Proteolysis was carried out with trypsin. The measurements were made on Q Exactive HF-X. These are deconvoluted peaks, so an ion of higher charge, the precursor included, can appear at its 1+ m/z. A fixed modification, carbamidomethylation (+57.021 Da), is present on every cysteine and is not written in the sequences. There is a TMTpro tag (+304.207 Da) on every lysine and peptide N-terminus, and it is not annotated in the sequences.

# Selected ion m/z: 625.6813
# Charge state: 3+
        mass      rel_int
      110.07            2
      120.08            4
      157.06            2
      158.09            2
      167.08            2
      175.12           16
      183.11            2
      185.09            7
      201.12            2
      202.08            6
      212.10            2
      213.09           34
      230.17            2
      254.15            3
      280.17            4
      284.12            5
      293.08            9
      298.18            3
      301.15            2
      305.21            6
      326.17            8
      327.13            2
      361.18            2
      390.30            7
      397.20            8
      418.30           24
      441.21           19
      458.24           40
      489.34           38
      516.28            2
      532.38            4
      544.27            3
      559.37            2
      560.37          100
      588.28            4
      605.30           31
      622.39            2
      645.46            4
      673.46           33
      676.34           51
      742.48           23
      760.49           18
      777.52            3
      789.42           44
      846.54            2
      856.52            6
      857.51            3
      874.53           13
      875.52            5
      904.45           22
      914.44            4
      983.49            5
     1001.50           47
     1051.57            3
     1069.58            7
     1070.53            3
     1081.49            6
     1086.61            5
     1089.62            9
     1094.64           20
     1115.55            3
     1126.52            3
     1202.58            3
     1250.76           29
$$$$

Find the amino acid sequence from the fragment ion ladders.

The precursor ion (m/z 625.6813, charge 3+) has a neutral mass of 1874.022 Da.

y ions, from the C-terminus, starting at water plus a proton (19.018):
y1 175.12: +156.10 = R
y? 361.18: +186.06 = a gap consistent with W, or A + D, or E + G
y? 458.24: +97.06 = P
y? 605.30: +147.06 = F
y? 676.34: +71.04 = A
y? 789.42: +113.08 = L/I
y? 904.45: +115.03 = D
y? 1001.50: +97.05 = P
y? 1115.55: +114.05 = N
y? 1202.58: +87.03 = S
Delta (MH+ - last y): 672.45 = a stretch that the mass alone does not identify

b series read N-terminus first; origin at a proton (1.007):
b1 418.30: +417.29 = L/I with the terminal +304.21
b2 489.34: +71.04 = A
b3 560.37: +71.03 = A
b4 673.46: +113.09 = L/I
b5 760.49: +87.03 = S
b6 874.53: +114.04 = N
b8 1086.61: +212.08 = a gap consistent with D + P

Together the steps give LAALSNPDLAFP[gap 186.06]R, with each open stretch written as its mass. Leu and Ile weigh the same, so both are written L.

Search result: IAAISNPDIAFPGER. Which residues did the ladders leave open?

The gap of 186.06 is GE, calculated 186.064.
The whole peptide comes to 1874.022 Da, against 1874.022 measured.

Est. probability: 99%
Marked peaks:
m/z 175.12: y1
m/z 361.18: y3
m/z 458.24: y4
m/z 605.30: y5
m/z 676.34: y6
m/z 789.42: y7
m/z 904.45: y8
m/z 1001.50: y9
m/z 1115.55: y10
m/z 1202.58: y11
m/z 418.30: b1
m/z 489.34: b2
m/z 560.37: b3
m/z 673.46: b4
m/z 760.49: b5
m/z 874.53: b6
m/z 1086.61: b8
m/z 158.09: y1-NH3
m/z 441.21: y4-NH3
m/z 588.28: y5-NH3
m/z 983.49: y9-H2O
m/z 742.48: b5-H2O
m/z 856.52: b6-H2O
m/z 857.51: b6-NH3
m/z 1069.58: b8-NH3
m/z 390.30: a1
m/z 532.38: a3
m/z 645.46: a4
m/z 846.54: a6
m/z 183.11: int(IS-H2O)
m/z 185.09: int(PD-CO)
m/z 201.12: int(IS)
m/z 202.08: int(SN)
m/z 212.10: int(NP)
m/z 213.09: int(PD)
m/z 284.12: int(PGE)
m/z 326.17: int(PDI)
m/z 327.13: int(NPD)
m/z 544.27: int(PDIAF)
m/z 120.08: imm(F)
m/z 305.21: cleaved tag